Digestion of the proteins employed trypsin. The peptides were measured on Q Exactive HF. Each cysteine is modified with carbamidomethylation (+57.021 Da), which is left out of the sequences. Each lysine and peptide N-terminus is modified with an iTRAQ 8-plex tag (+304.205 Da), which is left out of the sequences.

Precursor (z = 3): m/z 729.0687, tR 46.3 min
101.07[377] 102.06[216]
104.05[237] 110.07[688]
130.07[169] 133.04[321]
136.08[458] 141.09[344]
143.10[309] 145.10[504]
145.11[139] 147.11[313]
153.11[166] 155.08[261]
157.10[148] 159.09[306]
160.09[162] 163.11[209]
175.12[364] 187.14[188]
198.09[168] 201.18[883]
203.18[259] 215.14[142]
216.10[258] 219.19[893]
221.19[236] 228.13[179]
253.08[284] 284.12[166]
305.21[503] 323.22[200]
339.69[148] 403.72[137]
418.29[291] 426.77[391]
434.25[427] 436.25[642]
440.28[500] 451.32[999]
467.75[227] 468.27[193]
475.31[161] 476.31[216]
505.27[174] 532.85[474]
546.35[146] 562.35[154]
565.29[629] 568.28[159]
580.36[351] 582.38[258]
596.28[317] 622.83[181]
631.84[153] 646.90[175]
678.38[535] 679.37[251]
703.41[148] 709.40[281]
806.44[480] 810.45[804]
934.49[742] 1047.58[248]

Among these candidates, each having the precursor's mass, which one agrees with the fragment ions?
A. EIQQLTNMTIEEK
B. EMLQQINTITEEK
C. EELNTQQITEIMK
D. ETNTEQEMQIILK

B
Matched fragment ions of the b and y series: 4 for A, 10 for B, 2 for C and 2 for D.

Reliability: 0.99
Explained peaks: immonium Q (101.07) | immonium E (102.06) | immonium M (104.05) | b(1) (434.25) | y(1) (451.32) | y(2)-H2O (562.35) | b(2) (565.29) | y(2) (580.36) | b(3) (678.38) | y(3) (709.40) | b(4) (806.44) | y(4) (810.45) | b(5) (934.49) | b(6) (1047.58)